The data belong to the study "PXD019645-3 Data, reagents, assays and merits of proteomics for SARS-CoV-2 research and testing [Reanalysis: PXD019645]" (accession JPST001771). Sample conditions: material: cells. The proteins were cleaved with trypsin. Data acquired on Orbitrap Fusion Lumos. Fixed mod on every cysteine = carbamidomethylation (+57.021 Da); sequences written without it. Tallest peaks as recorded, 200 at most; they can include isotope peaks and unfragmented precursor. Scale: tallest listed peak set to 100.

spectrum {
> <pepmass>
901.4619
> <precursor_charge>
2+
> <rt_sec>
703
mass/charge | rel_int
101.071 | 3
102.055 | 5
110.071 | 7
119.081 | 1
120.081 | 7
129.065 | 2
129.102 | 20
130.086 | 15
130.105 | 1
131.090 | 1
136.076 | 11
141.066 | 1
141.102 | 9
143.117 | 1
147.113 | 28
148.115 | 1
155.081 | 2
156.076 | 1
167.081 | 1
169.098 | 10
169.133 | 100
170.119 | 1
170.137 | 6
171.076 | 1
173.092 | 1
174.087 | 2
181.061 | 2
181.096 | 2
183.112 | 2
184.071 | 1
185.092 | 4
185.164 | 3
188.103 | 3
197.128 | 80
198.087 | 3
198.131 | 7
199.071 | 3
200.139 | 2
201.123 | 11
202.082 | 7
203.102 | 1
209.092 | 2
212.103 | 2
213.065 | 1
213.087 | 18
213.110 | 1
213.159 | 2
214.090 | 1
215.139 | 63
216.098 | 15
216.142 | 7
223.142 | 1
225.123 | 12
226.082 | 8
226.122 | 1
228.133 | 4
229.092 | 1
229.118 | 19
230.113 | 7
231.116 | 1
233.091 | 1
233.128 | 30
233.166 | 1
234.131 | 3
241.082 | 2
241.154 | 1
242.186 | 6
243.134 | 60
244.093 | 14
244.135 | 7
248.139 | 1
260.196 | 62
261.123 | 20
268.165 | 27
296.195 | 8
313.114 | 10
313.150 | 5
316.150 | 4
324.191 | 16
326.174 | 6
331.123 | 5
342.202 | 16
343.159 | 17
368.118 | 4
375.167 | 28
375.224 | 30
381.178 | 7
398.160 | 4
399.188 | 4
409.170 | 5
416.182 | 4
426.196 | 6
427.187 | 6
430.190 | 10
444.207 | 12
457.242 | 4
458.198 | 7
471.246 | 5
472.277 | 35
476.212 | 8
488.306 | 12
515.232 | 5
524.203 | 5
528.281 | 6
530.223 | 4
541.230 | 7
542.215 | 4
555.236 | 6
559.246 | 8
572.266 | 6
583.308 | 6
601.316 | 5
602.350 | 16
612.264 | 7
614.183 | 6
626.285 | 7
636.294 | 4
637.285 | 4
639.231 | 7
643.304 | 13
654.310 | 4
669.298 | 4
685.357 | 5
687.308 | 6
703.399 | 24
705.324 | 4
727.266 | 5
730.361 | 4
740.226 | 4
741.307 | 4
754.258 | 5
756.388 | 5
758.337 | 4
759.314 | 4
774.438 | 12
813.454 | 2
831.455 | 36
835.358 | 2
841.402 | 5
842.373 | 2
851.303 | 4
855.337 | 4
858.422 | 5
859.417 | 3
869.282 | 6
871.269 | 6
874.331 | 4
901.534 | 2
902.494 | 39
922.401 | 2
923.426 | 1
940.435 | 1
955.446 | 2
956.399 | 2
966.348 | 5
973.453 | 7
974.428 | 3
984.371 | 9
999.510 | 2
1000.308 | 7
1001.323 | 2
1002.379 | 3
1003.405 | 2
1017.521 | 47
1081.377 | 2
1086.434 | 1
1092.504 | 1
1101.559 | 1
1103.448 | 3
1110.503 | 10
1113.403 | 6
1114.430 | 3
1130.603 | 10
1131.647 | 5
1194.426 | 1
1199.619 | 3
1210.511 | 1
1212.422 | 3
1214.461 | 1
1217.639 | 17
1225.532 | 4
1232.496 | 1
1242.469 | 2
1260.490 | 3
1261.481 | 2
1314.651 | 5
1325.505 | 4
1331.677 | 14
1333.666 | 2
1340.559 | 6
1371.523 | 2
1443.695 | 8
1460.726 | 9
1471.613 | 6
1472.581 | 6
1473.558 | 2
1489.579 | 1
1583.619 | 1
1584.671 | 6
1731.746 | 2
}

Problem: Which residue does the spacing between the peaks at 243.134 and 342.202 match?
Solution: The two peaks differ by 99.068; this matches valine (V), residue mass 99.068.

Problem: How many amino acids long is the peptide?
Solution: The peptide has 17 residues.

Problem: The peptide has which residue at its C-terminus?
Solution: It is lysine (K).

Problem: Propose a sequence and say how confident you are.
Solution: ELVENSLDAGATNIDLK
How sure: very high

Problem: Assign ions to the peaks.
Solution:
102.055: a1
129.102: y1-H2O
130.086: y1-NH3
130.105: y1-H2O M+1
131.090: y1-NH3 M+1
147.113: y1
148.115: y1 M+1
212.103: internal-GAT-H2O
215.139: a2
216.142: a2 M+1
225.123: b2-H2O
230.113: internal-GAT
231.116: internal-GAT M+1
242.186: y2-H2O
243.134: b2
244.093: internal-DAG
244.135: b2 M+1
260.196: y2
313.114: internal-ENS-H2O
316.150: internal-SLD
324.191: b3-H2O
331.123: internal-ENS
342.202: b3
343.159: internal-VEN
375.224: y3
430.190: internal-VENS
444.207: internal-ENSL
471.246: b4
488.306: y4
602.350: y5
654.310: b6-H2O
703.399: y6
774.438: y7
813.454: y8-H2O
831.455: y8
999.510: y10-H2O
1017.521: y10
1130.603: y11
1199.619: y12-H2O
1217.639: y12
1314.651: y13-NH3
1331.677: y13
1443.695: y14-NH3
1460.726: y14

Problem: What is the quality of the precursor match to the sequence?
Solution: The error is -0.7 ppm relative to the theoretical m/z of 901.4625.

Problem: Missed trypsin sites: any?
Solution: No site was missed.